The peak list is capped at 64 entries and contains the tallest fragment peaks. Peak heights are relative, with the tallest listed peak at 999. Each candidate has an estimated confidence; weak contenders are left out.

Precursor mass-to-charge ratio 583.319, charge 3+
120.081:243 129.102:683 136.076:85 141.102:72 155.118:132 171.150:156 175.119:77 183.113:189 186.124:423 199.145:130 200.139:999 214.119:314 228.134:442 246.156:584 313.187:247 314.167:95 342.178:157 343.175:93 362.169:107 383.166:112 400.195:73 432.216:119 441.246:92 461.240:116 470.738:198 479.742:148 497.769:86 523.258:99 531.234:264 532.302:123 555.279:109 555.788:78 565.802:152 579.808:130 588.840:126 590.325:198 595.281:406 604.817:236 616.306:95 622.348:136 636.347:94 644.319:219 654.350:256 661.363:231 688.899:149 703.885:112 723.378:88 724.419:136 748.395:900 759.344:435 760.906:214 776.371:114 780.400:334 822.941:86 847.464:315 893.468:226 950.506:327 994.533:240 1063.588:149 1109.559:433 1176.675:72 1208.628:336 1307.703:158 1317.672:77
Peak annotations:
120.08 → imm(F)
129.10 → y1-H2O
171.15 → internal-VV-CO
186.12 → internal-NV-CO
199.15 → internal-VV
200.14 → a2
214.12 → internal-NV
228.13 → b2
313.19 → internal-NVV
342.18 → b3
362.17 → internal-VDF
441.25 → b4
461.24 → internal-VVDF
497.77 → y9++
555.28 → y10++
590.33 → y5
604.82 → y11++
654.35 → y12++
661.36 → y6
703.89 → y13++
748.40 → y7
760.91 → y14++
847.46 → y8
994.53 → y9
1109.56 → y10
1208.63 → y11
1307.70 → y12
Possible identities:
1. NLNVVVDFVSASAREK, near certain, 99%
Elemental formula: C76H126N22O25 | Calculated monoisotopic mass: 1746.9264 Da | Intensity explained: 57% | Bond coverage: 10 of 15 | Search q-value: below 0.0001 | Protein match: Large ribosomal subunit protein uL15 (rplO, B2UQM8) | Observed mass: 1746.935 Da | Order not fixed by the main ion series: N1-L2, S12-K16

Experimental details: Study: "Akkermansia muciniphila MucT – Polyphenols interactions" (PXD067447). Taxon: Akkermansia muciniphila ATCC BAA-835. Cell pellets lysed by sonication in Tris buffer, proteins reduced, alkylated and trypsin digested; peptides analysed by nanoLC-MS/MS on an nLC1000 with an Orbitrap Exploris 480. Conditions of this sample: strain: MucT (ATCC BAA-835); material: cells; medium: basal medium; treatment: vehicle control; time: 21 h. The digestion used trypsin. Instrument: Orbitrap Exploris 480 (fragmentation by HCD).